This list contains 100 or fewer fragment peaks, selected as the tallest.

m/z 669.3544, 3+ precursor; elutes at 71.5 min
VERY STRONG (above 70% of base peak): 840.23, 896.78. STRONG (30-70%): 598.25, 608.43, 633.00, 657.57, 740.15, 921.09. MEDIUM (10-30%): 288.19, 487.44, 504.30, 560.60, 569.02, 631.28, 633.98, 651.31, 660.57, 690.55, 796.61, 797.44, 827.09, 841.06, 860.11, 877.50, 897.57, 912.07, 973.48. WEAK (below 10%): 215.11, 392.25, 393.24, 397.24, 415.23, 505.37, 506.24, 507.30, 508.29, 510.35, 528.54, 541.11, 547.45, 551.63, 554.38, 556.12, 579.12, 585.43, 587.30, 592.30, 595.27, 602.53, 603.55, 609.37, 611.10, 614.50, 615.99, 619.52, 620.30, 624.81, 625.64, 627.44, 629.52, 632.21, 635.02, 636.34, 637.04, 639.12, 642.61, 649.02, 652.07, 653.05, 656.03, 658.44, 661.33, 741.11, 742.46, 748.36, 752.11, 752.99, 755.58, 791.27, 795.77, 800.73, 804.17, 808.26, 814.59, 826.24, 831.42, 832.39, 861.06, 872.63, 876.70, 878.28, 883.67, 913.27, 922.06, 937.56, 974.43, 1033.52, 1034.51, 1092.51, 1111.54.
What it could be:
1. DVISLVDKYPKEDSEIR - 0.99
Mods: none
Formula: C88H144N22O31
Calculated monoisotopic mass: 2005.0368 Da
Share of listed intensity explained: 47%
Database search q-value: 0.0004
Protein: Ketohexokinase (KHK, P50053)
Residues: 15-31
Organism: Homo sapiens
Neutral mass: 2005.041 Da
Termini: one end was not made by the enzyme
Assigned peaks: 215.11 = b2; 288.19 = y2; 397.24 = b4-H2O; 415.23 = b4; 487.44 = y8^2; 504.30 = y4; 505.37 = y4 13C; 510.35 = b5-H2O; 560.60 = y14^3 or y9-NH3^2; 569.02 = y9^2; 598.25 = y15^3; 619.52 = y5; 627.44 = b6; 631.28 = y16^3; 633.00 = y10^2; 690.55 = y11^2; 740.15 = y12^2; 742.46 = b7; 748.36 = y6; 796.61 = y13^2; 840.23 = y14^2; 860.11 = b15^2; 896.78 = y15^2; 973.48 = y8; 974.43 = y8 13C; 1033.52 = b9; 1034.51 = b9 13C

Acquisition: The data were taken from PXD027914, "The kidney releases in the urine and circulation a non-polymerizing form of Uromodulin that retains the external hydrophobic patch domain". The biological material was derived from Homo sapiens. Conditions of this sample: method: Orbitrap Fusion Lumos, chymotrypsin digest, CID. The peptides result from digestion with chymotrypsin. Peptide fragmentation: CID. Low-resolution MS/MS; allow 0.5 m/z on fragment masses.